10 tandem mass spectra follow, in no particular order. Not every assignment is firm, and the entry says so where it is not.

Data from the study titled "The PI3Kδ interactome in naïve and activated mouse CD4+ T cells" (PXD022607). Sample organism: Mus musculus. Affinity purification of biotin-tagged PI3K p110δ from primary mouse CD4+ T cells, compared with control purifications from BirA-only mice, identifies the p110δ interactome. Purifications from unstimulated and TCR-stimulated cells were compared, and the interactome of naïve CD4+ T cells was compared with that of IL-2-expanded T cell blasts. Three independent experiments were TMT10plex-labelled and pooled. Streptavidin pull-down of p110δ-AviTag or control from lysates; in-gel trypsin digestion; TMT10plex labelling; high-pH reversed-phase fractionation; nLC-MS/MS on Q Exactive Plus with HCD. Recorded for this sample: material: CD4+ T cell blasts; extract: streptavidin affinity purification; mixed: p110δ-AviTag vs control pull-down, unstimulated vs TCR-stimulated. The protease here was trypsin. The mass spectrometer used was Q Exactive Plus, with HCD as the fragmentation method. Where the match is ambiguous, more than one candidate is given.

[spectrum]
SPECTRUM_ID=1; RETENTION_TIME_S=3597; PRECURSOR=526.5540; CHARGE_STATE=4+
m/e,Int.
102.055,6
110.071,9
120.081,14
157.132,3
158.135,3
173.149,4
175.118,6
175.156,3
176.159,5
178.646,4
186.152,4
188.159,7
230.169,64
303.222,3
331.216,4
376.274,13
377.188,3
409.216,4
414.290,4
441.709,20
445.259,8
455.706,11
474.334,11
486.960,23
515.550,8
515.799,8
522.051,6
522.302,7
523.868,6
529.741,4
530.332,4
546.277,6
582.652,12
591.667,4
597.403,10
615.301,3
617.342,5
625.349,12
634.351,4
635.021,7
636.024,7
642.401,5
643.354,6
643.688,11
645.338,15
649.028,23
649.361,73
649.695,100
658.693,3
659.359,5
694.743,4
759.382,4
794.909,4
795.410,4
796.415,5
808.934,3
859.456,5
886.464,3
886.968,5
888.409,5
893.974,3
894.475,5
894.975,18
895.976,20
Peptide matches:
* [TMT6plex]-TNAENEFVTIK[TMT6plex]K[TMT6plex], carrying a sodium ion in place of a proton (+21.982 Da) at an undetermined site 0.90
Matched peaks: 102.055 (imm E), 120.081 (imm F), 230.169 (tag ion), 303.222 (a1), 331.216 (b1), 376.274 (y1), 445.259 (b2), 474.334 (y4(2+)), 486.960 (y8(3+)), 522.051 (prec-18(4+)), 522.302 (prec-17(4+)), 523.868 (y5(2+)), 591.667 (y11(3+)), 597.403 (y6(2+)), 617.342 (a4), 645.338 (b4), 759.382 (b5)

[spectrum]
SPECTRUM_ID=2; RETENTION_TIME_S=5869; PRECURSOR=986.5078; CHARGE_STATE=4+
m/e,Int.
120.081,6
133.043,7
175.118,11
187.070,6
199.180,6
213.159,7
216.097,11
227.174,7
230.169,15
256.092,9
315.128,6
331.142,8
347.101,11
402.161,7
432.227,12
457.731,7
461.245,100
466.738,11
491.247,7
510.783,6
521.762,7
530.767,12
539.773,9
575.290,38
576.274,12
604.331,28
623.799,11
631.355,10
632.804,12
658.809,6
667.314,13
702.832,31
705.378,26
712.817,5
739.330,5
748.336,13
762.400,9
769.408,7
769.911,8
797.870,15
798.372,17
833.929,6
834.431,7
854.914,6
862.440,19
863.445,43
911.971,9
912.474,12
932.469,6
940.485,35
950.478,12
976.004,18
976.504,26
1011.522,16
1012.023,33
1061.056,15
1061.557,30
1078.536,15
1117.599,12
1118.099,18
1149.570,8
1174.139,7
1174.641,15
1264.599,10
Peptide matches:
* [TMT6plex]-NM[Oxidation]ITGTSQADC[Carbamidomethyl]AVLIVAAGVGEFEAGISK[TMT6plex]N[Deamidated]GQTR isolated at M+2 0.90
Matched peaks: 120.081 (imm F), 133.043 (imm C(cam)), 175.118 (y1), 187.070 (internal AD), 199.180 (internal LI-28), 213.159 (internal VL), 216.097 (internal SQ), 227.174 (internal LI), 230.169 (tag ion), 315.128 (internal QAD), 331.142 (internal C[Carbamidomethyl]AV), 347.101 (internal ADC[Carbamidomethyl]), 402.161 (internal SQAD), 461.245 (y4), 491.247 (b2), 510.783 (y7(2+)), 576.274 (y5), 604.331 (b3), 631.355 (y10(2+)), 705.378 (b4), 762.400 (b5), 769.408 (y12(2+)), 769.911 (y12(2+) M+1), 833.929 (y13(2+)), 834.431 (y13(2+) M+1), 862.440 (y14(2+)), 863.445 (b6), 911.971 (y15(2+)), 912.474 (y15(2+) M+1), 932.469 (b7-18), 940.485 (y16(2+)), 950.478 (b7), 976.004 (y17(2+)), 976.504 (y17(2+) M+1), 1011.522 (y18(2+)), 1012.023 (y18(2+) M+1), 1061.056 (y19(2+)), 1061.557 (y19(2+) M+1), 1078.536 (b8), 1117.599 (y20(2+)), 1118.099 (y20(2+) M+1), 1149.570 (b9), 1174.139 (y21(2+)), 1174.641 (y21(2+) M+1), 1264.599 (b10)

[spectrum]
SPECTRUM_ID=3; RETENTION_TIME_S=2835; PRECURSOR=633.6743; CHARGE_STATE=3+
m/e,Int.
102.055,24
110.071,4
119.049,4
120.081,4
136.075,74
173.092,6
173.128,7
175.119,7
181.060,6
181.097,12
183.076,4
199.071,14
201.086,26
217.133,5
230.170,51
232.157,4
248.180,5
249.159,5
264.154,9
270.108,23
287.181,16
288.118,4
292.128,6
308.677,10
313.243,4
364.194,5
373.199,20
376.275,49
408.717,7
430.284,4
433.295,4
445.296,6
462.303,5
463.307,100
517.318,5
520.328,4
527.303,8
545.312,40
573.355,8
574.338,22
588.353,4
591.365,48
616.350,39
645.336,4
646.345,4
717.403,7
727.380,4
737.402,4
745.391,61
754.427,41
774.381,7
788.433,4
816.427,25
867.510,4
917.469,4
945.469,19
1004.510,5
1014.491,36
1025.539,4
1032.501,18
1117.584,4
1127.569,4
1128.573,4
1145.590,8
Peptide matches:
* [TMT6plex]-SK[Succinyl]AEAESLYQSK[TMT6plex] 0.90
Matched peaks: 102.055 (imm E), 136.075 (imm Y), 173.092 (internal AE-28), 183.076 (internal AE-18), 201.086 (internal AE), 230.170 (tag ion), 232.157 (y2(2+)), 264.154 (b2-18(2+)), 270.108 (internal AES-18), 287.181 (y3-18(2+)), 288.118 (internal AES), 292.128 (internal YQ), 308.677 (b3(2+)), 364.194 (b4-18(2+)), 373.199 (b4(2+)), 376.275 (y1), 408.717 (b5(2+)), 445.296 (y2-18), 463.307 (y2), 517.318 (a2), 527.303 (b2-18), 545.312 (b2), 573.355 (y3-18), 574.338 (y3-17), 588.353 (a3), 591.365 (y3), 616.350 (b3), 727.380 (b4-18), 737.402 (y4-17), 745.391 (b4), 754.427 (y4), 788.433 (a5), 816.427 (b5), 867.510 (y5), 917.469 (a6), 945.469 (b6), 1004.510 (a7), 1014.491 (b7-18), 1032.501 (b7), 1117.584 (a8), 1127.569 (b8-18), 1128.573 (b8-18 M+1), 1145.590 (b8)

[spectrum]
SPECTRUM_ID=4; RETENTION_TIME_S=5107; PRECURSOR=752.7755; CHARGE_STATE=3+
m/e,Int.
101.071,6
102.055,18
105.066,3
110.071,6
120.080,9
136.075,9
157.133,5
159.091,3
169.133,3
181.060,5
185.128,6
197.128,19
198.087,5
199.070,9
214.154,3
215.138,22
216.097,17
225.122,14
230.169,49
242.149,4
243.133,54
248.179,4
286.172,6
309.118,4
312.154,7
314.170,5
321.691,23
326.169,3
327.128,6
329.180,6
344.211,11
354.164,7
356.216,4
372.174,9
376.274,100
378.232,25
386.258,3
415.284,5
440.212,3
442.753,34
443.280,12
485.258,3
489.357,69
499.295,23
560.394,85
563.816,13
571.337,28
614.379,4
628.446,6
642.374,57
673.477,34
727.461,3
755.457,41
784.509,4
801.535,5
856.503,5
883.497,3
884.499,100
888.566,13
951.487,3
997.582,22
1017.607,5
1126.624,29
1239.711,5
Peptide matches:
* [TMT6plex]-NVQALEIELQ[Deamidated]SQLALK[TMT6plex] 0.98
Matched peaks: 101.071 (imm Q), 102.055 (imm E), 157.133 (internal AL-28), 185.128 (internal AL), 198.087 (internal SQ-18), 214.154 (internal QL-28), 215.138 (internal LE-28), 216.097 (internal SQ), 225.122 (internal LE-18), 230.169 (tag ion), 242.149 (internal QL), 243.133 (internal LE), 314.170 (internal ALE), 329.180 (internal SQL), 344.211 (b1), 354.164 (internal EIE-18), 356.216 (internal LEI), 372.174 (internal EIE), 376.274 (y1), 415.284 (a2), 443.280 (b2), 485.258 (internal LEIE), 489.357 (y2), 560.394 (y3), 571.337 (b3), 614.379 (a4), 642.374 (b4), 673.477 (y4), 727.461 (a5), 755.457 (b5), 784.509 (y5-17), 801.535 (y5), 856.503 (a6), 884.499 (b6), 888.566 (y6), 997.582 (b7), 1017.607 (y7), 1126.624 (b8), 1239.711 (b9)

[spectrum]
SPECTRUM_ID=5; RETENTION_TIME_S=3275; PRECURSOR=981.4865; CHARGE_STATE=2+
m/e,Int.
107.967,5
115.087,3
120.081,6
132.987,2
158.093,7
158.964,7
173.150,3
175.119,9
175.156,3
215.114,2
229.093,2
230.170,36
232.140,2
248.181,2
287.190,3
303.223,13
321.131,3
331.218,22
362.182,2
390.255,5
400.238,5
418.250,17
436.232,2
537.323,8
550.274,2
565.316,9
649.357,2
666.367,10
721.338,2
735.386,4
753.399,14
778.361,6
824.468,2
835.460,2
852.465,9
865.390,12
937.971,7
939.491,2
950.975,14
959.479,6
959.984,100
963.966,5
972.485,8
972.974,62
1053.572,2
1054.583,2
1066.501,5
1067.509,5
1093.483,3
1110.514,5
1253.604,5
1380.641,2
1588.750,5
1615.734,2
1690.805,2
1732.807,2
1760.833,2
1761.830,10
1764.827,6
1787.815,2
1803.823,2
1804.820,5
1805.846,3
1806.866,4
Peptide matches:
* [TMT6plex]-TSFTSVSRSGGGGGGGFGR isolated at M+2 0.90
Matched peaks: 120.081 (imm F), 158.093 (y1-17), 175.119 (y1), 215.114 (y2-17), 229.093 (internal GGGG), 230.170 (tag ion), 232.140 (y2), 303.223 (a1), 331.218 (b1), 362.182 (y3-17), 390.255 (a2), 400.238 (b2-18), 418.250 (b2), 436.232 (y4), 537.323 (a3), 550.274 (y6), 565.316 (b3), 666.367 (b4), 721.338 (y9), 735.386 (b5-18), 753.399 (b5), 778.361 (y10), 824.468 (a6), 852.465 (b6), 865.390 (y11), 939.491 (b7)

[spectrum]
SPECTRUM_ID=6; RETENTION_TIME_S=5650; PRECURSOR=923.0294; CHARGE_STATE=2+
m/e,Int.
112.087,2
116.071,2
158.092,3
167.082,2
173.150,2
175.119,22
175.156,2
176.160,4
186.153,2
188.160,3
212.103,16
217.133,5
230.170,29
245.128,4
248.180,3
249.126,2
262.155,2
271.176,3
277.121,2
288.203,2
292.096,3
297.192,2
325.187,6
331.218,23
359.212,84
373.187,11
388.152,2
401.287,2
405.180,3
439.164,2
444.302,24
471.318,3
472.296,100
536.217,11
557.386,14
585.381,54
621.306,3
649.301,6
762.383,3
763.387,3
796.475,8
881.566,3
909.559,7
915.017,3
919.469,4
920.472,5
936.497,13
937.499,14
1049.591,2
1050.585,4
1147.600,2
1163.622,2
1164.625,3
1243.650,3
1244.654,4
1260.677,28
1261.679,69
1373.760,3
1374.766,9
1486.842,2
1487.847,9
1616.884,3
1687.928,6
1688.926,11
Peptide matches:
* [TMT6plex]-ELIPNIPFQM[Dioxidation]LLR 0.85
Matched peaks: 112.087 (imm R-17), 158.092 (y1-17), 175.119 (y1), 212.103 (internal PN), 217.133 (internal PF-28), 230.170 (tag ion), 245.128 (internal PF), 249.126 (internal M[Dioxidation]L-28), 271.176 (y2-17), 277.121 (internal M[Dioxidation]L), 288.203 (y2), 292.096 (internal QM[Dioxidation]), 325.187 (internal IPN), 331.218 (a1), 359.212 (b1), 373.187 (internal PFQ), 401.287 (y3), 405.180 (internal QM[Dioxidation]L), 439.164 (internal FQM[Dioxidation]), 444.302 (a2), 472.296 (b2), 536.217 (internal PFQM[Dioxidation]), 557.386 (a3), 585.381 (b3), 649.301 (internal PFQM[Dioxidation]L), 762.383 (internal PFQM[Dioxidation]LL), 796.475 (b5), 881.566 (a6), 909.559 (b6), 919.469 (y7-17), 936.497 (y7), 937.499 (y7 M+1), 1163.622 (y9), 1243.650 (y10-17), 1244.654 (y10-17 M+1), 1260.677 (y10), 1373.760 (y11), 1486.842 (y12)

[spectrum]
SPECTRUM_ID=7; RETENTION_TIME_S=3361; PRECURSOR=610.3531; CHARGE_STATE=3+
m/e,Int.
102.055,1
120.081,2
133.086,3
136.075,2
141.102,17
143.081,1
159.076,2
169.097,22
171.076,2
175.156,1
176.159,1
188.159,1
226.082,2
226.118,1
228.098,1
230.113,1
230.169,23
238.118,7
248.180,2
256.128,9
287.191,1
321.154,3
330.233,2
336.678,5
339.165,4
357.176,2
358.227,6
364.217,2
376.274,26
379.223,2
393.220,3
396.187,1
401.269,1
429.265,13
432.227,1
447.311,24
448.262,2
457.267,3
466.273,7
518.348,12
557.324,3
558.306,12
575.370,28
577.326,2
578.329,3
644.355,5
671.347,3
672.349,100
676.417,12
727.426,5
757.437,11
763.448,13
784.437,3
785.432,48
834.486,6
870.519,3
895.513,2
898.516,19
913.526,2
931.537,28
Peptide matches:
* [TMT6plex]-GAAQN[Deamidated]IIPASTGAAK[TMT6plex] 0.50
* [TMT6plex]-GAAQ[Deamidated]NIIPASTGAAK[TMT6plex] 0.45
Matched peaks, assuming the first: 141.102 (internal PA-28), 143.081 (internal AA), 159.076 (internal AS), 169.097 (internal PA), 230.113 (internal TGA), 230.169 (tag ion), 238.118 (internal PAS-18), 256.128 (internal PAS), 287.191 (b1), 330.233 (a2), 357.176 (internal QN[Deamidated]I), 358.227 (b2), 376.274 (y1), 401.269 (a3), 429.265 (b3), 447.311 (y2), 457.267 (y8-18(2+)), 466.273 (y8(2+)), 518.348 (y3), 557.324 (b4), 575.370 (y4), 644.355 (a5), 672.349 (b5), 676.417 (y5), 757.437 (a6), 763.448 (y6), 785.432 (b6), 834.486 (y7), 870.519 (a7), 898.516 (b7), 913.526 (y8-18), 931.537 (y8)

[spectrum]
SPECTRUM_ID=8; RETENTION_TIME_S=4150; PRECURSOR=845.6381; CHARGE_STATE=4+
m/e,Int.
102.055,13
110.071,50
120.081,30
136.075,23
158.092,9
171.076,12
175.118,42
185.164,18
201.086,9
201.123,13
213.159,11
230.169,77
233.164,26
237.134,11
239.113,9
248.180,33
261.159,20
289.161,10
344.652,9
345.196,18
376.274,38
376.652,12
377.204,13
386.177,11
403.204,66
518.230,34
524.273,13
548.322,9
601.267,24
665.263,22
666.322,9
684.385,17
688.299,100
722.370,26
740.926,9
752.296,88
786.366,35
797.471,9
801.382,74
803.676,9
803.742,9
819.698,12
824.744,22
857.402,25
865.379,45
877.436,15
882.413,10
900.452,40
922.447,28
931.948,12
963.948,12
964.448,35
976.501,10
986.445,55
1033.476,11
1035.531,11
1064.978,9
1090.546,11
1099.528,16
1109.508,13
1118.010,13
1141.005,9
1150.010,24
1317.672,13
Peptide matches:
* [TMT6plex]-TLY[Phospho]DAELSQMQSHISDTSVVLSM[Oxidation]DNNR 0.85
Matched peaks: 102.055 (imm E), 110.071 (imm H), 136.075 (imm Y), 158.092 (y1-17), 175.118 (y1), 230.169 (tag ion), 289.161 (y2), 344.652 (y6-64(2+)), 376.652 (y6(2+)), 386.177 (y3-17), 403.204 (y3), 518.230 (y4), 601.267 (y5-64), 665.263 (y5), 688.299 (y6-64), 752.296 (y6), 801.382 (y7-64), 865.379 (y7), 900.452 (y8-64), 963.948 (b14(2+)), 964.448 (y8), 1064.978 (b16(2+)), 1150.010 (b18-18(2+))

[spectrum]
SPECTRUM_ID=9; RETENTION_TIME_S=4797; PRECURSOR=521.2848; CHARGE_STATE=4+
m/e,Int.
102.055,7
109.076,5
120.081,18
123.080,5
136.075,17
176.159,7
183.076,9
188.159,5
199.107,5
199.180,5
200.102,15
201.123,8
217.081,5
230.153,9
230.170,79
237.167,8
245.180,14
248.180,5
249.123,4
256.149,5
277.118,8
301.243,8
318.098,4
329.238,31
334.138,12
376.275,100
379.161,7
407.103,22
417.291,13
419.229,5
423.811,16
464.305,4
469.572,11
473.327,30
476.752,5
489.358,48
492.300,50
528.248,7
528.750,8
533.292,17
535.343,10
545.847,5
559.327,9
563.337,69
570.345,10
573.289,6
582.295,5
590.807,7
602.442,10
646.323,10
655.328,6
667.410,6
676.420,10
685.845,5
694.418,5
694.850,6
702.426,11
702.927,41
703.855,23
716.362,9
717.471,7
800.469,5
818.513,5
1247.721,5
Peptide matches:
* [TMT6plex]-VYALPEDLVEVNPK[TMT6plex], carrying a potassium ion in place of a proton (+37.956 Da) at an undetermined site 0.90
Matched peaks: 102.055 (imm E), 136.075 (imm Y), 230.170 (tag ion), 237.167 (y2(2+)), 301.243 (a1), 329.238 (b1), 376.275 (y1), 464.305 (a2), 473.327 (y2), 476.752 (y6(2+)), 492.300 (b2), 533.292 (y7(2+)), 535.343 (a3), 563.337 (b3), 570.345 (y3-17), 582.295 (y8-17(2+)), 590.807 (y8(2+)), 646.323 (y9-18(2+)), 655.328 (y9(2+)), 676.420 (b4), 694.850 (y10-18(2+)), 703.855 (y10(2+))

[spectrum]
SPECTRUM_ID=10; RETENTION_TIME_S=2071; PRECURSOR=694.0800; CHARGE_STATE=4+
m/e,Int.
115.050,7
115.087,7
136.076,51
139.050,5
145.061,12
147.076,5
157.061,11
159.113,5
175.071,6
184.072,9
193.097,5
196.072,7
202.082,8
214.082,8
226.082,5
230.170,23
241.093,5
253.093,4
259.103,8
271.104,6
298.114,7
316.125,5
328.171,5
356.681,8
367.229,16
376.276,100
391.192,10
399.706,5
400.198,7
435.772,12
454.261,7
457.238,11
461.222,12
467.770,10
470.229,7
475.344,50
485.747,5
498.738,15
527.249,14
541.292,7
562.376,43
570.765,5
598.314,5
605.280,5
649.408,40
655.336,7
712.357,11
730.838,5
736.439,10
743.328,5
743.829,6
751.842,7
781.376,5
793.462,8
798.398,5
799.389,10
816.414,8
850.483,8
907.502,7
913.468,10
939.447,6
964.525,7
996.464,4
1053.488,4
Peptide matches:
* [TMT6plex]-HSSGGGSR[Deamidated]GGSSSGGGYGSGGGGSSSVK[TMT6plex] 0.90
Matched peaks: 115.050 (internal GG), 136.076 (imm Y), 145.061 (internal SG), 147.076 (internal SS-28), 157.061 (internal SS-18), 175.071 (internal SS), 184.072 (internal SGG-18), 202.082 (internal SGG), 230.170 (tag ion), 259.103 (internal SGGG), 328.171 (b5(2+)), 356.681 (b6(2+)), 367.229 (b1), 376.276 (y1), 391.192 (b7-18(2+)), 400.198 (b7(2+)), 454.261 (b2), 470.229 (b8-17(2+)), 475.344 (y2), 498.738 (b9-17(2+)), 527.249 (b10-17(2+)), 541.292 (b3), 562.376 (y3), 570.765 (b11-17(2+)), 598.314 (b4), 649.408 (y4), 655.336 (b5), 712.357 (b6), 736.439 (y5), 743.328 (b16-17(2+)), 743.829 (b16-17(2+) M+1), 751.842 (b16(2+)), 781.376 (b7-18), 793.462 (y6), 799.389 (b7), 850.483 (y7), 907.502 (y8), 939.447 (b8-17), 964.525 (y9), 996.464 (b9-17), 1053.488 (b10-17)